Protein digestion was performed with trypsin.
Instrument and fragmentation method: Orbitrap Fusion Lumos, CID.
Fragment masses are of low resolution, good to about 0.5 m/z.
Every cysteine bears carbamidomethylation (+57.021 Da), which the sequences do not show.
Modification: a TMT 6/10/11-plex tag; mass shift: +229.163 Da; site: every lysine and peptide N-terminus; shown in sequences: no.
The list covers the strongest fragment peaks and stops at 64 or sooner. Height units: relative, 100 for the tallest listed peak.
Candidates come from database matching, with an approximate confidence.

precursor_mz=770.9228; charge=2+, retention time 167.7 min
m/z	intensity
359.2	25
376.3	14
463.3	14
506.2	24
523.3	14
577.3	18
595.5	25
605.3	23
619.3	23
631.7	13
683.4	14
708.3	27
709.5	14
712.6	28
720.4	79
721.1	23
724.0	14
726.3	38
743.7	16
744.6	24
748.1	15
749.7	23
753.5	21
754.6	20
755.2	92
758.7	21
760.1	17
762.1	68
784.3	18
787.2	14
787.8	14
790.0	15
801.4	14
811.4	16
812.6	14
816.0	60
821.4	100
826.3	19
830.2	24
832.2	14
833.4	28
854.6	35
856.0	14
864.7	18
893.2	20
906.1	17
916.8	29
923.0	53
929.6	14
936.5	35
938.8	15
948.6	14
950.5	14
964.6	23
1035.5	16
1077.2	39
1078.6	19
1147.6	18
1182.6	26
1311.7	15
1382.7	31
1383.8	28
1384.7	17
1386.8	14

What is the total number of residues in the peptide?
The peptide is 9 residues long.

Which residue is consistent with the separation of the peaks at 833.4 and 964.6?
The interval measures 131.2 and matches methionine (M), residue mass 131.0.

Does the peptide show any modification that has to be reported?
No, there is none to report.

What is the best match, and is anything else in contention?
EFVDLMNSK (high, 99%)

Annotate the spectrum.
y1 = 376.3 | y2 = 463.3 | y4 = 708.3 | y5 = 821.4 | y6 = 936.5 | y7 = 1035.5 | y8 = 1182.6 | b1 = 359.2 | b2 = 506.2 | b3 = 605.3 | b4 = 720.4 | b5 = 833.4 | b6 = 964.6 | b7 = 1078.6 | b8-18 = 1147.6 | y3 or a3 = 577.3 | prec-18^2 = 762.1 | y4 M+1 = 709.5

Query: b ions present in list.
b1, b2, b3, b4, b5, b6 and b7.

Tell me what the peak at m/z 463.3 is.
For m/z 463.3, the assignment is y2: the last 2 residues (SK), charge 1+.